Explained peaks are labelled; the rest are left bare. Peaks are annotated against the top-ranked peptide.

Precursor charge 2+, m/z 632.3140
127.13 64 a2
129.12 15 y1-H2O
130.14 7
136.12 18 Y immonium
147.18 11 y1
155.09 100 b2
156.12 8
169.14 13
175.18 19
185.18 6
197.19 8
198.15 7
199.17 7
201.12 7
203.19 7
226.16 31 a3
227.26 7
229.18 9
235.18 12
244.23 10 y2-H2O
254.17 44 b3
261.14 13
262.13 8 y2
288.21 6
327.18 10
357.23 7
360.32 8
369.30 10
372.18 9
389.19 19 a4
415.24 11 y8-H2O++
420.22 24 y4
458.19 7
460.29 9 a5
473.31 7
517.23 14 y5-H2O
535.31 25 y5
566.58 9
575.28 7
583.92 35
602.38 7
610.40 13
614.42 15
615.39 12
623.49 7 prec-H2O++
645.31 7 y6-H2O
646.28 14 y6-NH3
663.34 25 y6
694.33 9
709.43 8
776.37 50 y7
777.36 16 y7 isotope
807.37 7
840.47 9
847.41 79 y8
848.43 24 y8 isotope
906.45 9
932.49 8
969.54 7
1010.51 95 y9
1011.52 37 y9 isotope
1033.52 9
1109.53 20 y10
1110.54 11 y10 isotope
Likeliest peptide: GPVYALQDSADK
How sure: firm
Alternative assignments: none found
Mods: none | Chemical formula: C55H86N14O20 | Precursor error: -0.7 ppm | Matched intensity: 69% | Bonds covered: 9 of 11 | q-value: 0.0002 | Protein match: Netrin receptor UNC5B (Unc5b, Q8K1S3) | Protein positions: 454-465 | Protein's organism: Mus musculus

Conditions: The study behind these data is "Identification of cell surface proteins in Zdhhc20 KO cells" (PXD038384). Organism(s): Mus musculus. Cell surface proteins biotinylated with Sulfo-NHS-SS-biotin and enriched, then digested; about 1 µg loaded on Evotips and separated on an Evosep One (15 cm column, 44 min) coupled to an Orbitrap Fusion Lumos, positive mode, with ion trap CID MS2. The sample: material: pancreatic cancer cells; genotype: wild type (parental); extract: cell surface biotinylation enrichment. The proteins had been digested by trypsin. Tandem mass spectra were obtained on Orbitrap Fusion Lumos by means of HCD fragmentation. Fragments were measured at unit resolution, so match them within 0.5 m/z.